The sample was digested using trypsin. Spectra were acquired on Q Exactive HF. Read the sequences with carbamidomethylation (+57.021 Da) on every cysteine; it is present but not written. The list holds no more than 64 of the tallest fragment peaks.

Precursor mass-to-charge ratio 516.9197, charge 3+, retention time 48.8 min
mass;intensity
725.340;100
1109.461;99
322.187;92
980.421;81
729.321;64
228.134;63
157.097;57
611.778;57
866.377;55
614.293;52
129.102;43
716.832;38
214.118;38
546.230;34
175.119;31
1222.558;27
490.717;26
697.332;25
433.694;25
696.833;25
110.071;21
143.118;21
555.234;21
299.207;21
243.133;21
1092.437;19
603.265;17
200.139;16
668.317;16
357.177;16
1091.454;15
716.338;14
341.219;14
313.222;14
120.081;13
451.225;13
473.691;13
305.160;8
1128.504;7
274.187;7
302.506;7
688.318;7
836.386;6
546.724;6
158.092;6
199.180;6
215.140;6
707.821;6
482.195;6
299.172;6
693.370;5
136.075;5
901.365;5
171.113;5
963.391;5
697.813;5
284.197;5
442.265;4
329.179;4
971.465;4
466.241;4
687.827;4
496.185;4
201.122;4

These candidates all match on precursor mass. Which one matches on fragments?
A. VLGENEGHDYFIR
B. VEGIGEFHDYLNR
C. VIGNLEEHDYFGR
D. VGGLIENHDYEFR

The answer is D. In terms of matched b and y ions, the counts are 4 for A, 3 for B, 3 for C and 19 for D.

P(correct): 99%
Interpreted peaks:
725.340	y12^2
1109.461	y8
322.187	y2
980.421	y7
729.321	y5
228.134	int GGL
157.097	b2
611.778	y9^2
866.377	y6
614.293	y4
129.102	a2
716.832	y12-NH3^2
214.118	b3
546.230	y8-H2O^2
175.119	y1
1222.558	y9
490.717	y7^2
697.332	y11^2 isotope
433.694	y6^2
696.833	y11^2
110.071	immonium H
143.118	int GL-CO
555.234	y8^2
243.133	int IE
1092.437	y8-NH3
603.265	y9-NH3^2
668.317	y10^2
357.177	int IEN
1091.454	y8-H2O
716.338	y12-H2O^2
341.219	int GGLI
120.081	immonium F
451.225	y3
305.160	y2-NH3
688.318	y11-NH3^2
546.724	y8-NH3^2
158.092	y1-NH3
215.140	int IE-CO
482.195	y7-NH3^2
136.075	immonium Y
171.113	int GL
963.391	y7-NH3
284.197	int GLI
687.827	b12^2